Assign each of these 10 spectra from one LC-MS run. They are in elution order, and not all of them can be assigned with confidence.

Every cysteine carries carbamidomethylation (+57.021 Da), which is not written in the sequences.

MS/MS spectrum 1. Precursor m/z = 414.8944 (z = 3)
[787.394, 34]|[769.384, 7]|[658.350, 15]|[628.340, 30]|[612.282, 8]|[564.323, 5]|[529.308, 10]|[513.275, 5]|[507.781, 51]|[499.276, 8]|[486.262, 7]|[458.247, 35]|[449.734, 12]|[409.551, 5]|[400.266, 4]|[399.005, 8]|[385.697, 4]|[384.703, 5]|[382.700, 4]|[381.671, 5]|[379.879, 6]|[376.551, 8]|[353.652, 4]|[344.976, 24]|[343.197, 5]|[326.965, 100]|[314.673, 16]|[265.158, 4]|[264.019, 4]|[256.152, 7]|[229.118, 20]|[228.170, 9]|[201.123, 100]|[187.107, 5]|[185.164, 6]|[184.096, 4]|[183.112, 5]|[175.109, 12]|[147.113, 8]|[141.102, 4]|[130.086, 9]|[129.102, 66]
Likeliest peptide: DLVKEEERPK
Estimated confidence: high
Molecular formula: C53H91N15O19
Mass error: -0.2 ppm
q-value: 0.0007
Fragment annotation:
mz,ion
201.12,a2
129.10,y1-H2O
507.78,y8 2+
458.25,y7 2+
787.39,y6
229.12,b2
658.35,y5
449.73,y7-NH3 2+
529.31,y4
228.17,internal-VK
130.09,y1-NH3
147.11,y1
376.55,y9 3+
256.15,y4-H2O 2+
769.38,y6-H2O
564.32,y9 2+
265.16,y4 2+
400.27,y3

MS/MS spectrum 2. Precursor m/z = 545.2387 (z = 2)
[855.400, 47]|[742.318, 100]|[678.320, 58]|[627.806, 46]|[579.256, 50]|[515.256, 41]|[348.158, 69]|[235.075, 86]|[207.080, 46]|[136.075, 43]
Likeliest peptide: M[Oxidation]SIYDAAM[Oxidation]R
Estimated confidence: fairly high
Molecular formula: C44H72N12O16S2
Mass error: -0.2 ppm
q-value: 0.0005
Fragment annotation:
mz,ion
742.32,y6
235.08,b2
348.16,b3
678.32,y6-CH4SO
579.26,y5
855.40,y7
207.08,a2
136.08,immonium Y
515.26,y5-CH4SO

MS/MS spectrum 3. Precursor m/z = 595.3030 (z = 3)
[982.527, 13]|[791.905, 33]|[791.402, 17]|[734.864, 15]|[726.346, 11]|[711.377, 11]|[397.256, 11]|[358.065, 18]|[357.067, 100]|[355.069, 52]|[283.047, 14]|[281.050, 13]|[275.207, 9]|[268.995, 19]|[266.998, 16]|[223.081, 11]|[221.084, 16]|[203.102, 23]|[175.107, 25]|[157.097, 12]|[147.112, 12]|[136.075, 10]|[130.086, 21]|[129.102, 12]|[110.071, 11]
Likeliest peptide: TTLGEHYGTINAEHLK
Estimated confidence: fairly high
Molecular formula: C78H122N22O26
Mass error: -1.6 ppm
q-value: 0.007
Fragment annotation:
mz,ion
791.91,y14 2+ M+1
175.11,a2
203.10,b2
130.09,y1-NH3
791.40,y14 2+
734.86,y13 2+
982.53,y9
129.10,y1-H2O
147.11,y1
397.26,y3
711.38,y6
110.07,immonium H
726.35,y13-NH3 2+
136.08,immonium Y

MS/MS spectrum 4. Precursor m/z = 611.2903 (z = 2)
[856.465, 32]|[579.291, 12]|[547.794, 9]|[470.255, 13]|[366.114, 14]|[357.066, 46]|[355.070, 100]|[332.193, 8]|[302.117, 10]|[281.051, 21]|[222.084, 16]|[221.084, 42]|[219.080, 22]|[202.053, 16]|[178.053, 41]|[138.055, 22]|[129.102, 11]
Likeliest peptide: AM[Oxidation]M[Oxidation]PWIQANK
Estimated confidence: fairly high
Molecular formula: C53H84N14O15S2
Mass error: -1.8 ppm
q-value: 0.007
Fragment annotation:
mz,ion
856.47,y7
219.08,b2
366.11,b3
579.29,precursor-CH4SO 2+
129.10,y1-H2O
302.12,b3-CH4SO
332.19,y3

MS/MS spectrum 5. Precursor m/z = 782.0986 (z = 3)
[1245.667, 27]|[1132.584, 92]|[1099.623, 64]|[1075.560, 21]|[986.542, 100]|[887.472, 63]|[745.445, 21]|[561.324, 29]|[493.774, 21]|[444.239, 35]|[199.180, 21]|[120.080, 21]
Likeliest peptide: RPIVYSGGGVILGGGSEALTEIAK
Estimated confidence: fairly high
Molecular formula: C104H174N28O33
Mass error: -2.5 ppm
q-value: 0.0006
Fragment annotation:
mz,ion
986.54,b10
1132.58,y12
1099.62,b11
887.47,b9
444.24,b9 2+
561.32,y5
1245.67,y13
1075.56,y11
493.77,b10 2+
745.45,y7

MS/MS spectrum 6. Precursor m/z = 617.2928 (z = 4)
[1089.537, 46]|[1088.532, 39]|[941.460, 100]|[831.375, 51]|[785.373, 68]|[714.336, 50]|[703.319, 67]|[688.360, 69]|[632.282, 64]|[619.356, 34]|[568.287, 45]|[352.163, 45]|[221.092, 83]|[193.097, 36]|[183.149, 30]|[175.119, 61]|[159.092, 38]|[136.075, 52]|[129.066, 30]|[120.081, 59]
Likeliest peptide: RM[Oxidation]EAAGAQLM[Oxidation]TWFGVACELHR
Estimated confidence: fairly high
Molecular formula: C105H164N32O31S3
Mass error: +0.8 ppm
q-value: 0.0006
Fragment annotation:
mz,ion
941.46,y8
785.37,y6
703.32,b7
632.28,b6
175.12,y1
120.08,immonium F
831.38,b8
714.34,y5
1089.54,y9 M+1
352.16,b7 2+
568.29,b6-CH4SO
1088.53,y9
159.09,immonium W
129.07,internal-AG

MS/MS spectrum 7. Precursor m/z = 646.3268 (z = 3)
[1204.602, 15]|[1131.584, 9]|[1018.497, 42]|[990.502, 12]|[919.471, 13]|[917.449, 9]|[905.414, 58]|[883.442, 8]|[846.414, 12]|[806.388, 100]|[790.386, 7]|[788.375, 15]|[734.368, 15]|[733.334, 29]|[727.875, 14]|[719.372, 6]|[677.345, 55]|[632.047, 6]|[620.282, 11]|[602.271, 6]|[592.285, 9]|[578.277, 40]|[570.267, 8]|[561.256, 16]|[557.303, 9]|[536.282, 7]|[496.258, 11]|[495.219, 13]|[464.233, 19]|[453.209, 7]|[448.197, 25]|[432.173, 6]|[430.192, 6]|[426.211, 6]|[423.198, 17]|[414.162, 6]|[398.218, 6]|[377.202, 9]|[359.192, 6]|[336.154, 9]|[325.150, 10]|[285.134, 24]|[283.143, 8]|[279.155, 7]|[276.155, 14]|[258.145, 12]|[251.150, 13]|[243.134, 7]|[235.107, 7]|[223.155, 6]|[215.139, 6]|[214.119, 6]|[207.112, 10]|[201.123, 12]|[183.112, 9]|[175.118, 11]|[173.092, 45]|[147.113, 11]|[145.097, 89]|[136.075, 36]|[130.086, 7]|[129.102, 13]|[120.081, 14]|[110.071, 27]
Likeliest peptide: TAYFHLGDLIEVNSTEK
Estimated confidence: high
Molecular formula: C87H133N21O29
Mass error: +0.4 ppm
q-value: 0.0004
Fragment annotation:
mz,ion
806.39,y7
145.10,a2
905.41,b8
677.35,y6
173.09,b2
1018.50,b9
578.28,y5
136.08,immonium Y
110.07,immonium H
448.20,internal-YFH
285.13,internal-FH
464.23,y4
423.20,internal-HLGD
1204.60,y11
788.38,y7-H2O
120.08,immonium F
276.16,y2
727.88,y13 2+
129.10,y1-H2O
919.47,y8
251.15,internal-HL
258.15,y2-H2O
990.50,a9
620.28,b5
147.11,y1
207.11,internal-AY-CO
377.20,y3
336.15,b3
592.29,a5
1131.58,b10
235.11,internal-AY
243.13,internal-IE
790.39,b7
130.09,y1-NH3
453.21,b8 2+
430.19,internal-EVNS
398.22,internal-FHL
359.19,y3-H2O
223.16,internal-HL-CO
215.14,internal-IE-CO
432.17,internal-NSTE
602.27,b5-H2O
214.12,internal-VN

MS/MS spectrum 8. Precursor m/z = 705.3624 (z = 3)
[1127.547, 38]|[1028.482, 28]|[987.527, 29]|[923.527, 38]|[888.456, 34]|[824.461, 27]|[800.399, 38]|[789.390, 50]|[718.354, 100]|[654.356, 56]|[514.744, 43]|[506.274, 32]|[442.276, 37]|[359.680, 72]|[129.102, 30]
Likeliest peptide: EGVQCLIGNGVVVAPDALM[Oxidation]R
Estimated confidence: fairly high
Molecular formula: C89H152N26O29S2
Mass error: -0.3 ppm
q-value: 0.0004
Fragment annotation:
mz,ion
718.35,y6
359.68,y6 2+
654.36,y6-CH4SO
789.39,y7
1127.55,b11
800.40,b7
923.53,y9-CH4SO
442.28,y4-CH4SO
888.46,y8
506.27,y4
987.53,y9
1028.48,b10
824.46,y8-CH4SO

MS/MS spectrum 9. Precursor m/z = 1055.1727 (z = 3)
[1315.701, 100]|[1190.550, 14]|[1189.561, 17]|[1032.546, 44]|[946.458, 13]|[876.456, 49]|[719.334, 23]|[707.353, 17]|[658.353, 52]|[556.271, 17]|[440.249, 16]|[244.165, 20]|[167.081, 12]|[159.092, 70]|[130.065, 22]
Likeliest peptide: AGVEAQYNIDQGDTEWAPSVGVGLNFGGSPK
Estimated confidence: fairly high
Molecular formula: C139H207N37O48
Mass error: +2.2 ppm
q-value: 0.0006
Fragment annotation:
mz,ion
1315.70,y14
159.09,immonium W
658.35,y14 2+
876.46,y9
1032.55,y11
719.33,b7
244.17,y2
556.27,b6
440.25,internal-PSVGV
946.46,b9

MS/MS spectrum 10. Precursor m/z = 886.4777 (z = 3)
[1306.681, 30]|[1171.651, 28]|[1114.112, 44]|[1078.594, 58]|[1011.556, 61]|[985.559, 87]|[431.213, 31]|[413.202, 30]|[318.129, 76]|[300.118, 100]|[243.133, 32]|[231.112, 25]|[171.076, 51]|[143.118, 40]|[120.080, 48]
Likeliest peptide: STELAGEPIVQILSHAPGNGQAIGGLK
Estimated confidence: low
Fragment annotation:
mz,ion
300.12,b3-H2O
985.56,y20 2+
318.13,b3
1011.56,y11
1078.59,y22 2+
171.08,b2-H2O
1114.11,y23 2+
243.13,internal-EL
431.21,b4
1306.68,y14
413.20,b4-H2O

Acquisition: Conditions of this sample: material: biological traces on historical clothing; extract: SDS-PAGE single band, trypsin digest. Enzymatic digestion was performed using trypsin. Data acquired on Orbitrap Astral.